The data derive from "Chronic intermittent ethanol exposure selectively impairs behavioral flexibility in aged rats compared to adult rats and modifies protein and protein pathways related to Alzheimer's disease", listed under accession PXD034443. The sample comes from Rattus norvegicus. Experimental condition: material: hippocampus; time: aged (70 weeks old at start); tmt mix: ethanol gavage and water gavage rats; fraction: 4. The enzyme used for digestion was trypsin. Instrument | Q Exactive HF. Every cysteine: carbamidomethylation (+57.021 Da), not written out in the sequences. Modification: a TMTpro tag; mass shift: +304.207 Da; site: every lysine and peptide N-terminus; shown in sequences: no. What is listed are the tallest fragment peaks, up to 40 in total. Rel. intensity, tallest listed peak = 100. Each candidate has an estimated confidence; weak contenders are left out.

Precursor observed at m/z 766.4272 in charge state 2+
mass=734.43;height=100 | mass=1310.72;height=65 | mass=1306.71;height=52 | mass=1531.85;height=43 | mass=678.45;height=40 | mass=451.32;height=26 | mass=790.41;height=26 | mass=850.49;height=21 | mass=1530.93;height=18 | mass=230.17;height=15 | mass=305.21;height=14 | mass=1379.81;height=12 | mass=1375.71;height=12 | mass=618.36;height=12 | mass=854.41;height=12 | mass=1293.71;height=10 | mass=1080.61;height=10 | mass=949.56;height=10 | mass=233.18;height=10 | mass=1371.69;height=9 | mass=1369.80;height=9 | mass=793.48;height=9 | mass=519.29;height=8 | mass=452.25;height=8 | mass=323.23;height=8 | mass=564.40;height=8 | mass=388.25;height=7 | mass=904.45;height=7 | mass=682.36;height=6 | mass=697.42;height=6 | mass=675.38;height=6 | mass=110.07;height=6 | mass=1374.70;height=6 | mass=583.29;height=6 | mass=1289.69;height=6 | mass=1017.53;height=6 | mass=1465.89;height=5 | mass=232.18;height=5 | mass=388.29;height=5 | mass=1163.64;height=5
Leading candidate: M(+15.99)MVGN(+0.98)NLK (near certain, 99%)
Calculated mass: 1530.8395 Da
Mass error: +0.2 ppm
Bonds covered: 7 of 7
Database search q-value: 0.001
Precursor neutral mass: 1530.840 Da
Residues whose order the peaks leave open: none
Peak annotations: whole tag at 305.21, y1 at 451.32, b1 at 452.25, b2-CH4SO at 519.29, y2 at 564.40, b2 at 583.29, b3-CH4SO at 618.36, b4-CH4SO at 675.38, y3 at 678.45, b3 at 682.36, p-CH4SO^2 at 734.43, b5-CH4SO at 790.41, y4 at 793.48, y5 at 850.49, b5 at 854.41, b6-CH4SO at 904.45, y6 at 949.56, b7-CH4SO at 1017.53, y7 at 1080.61, p at 1531.85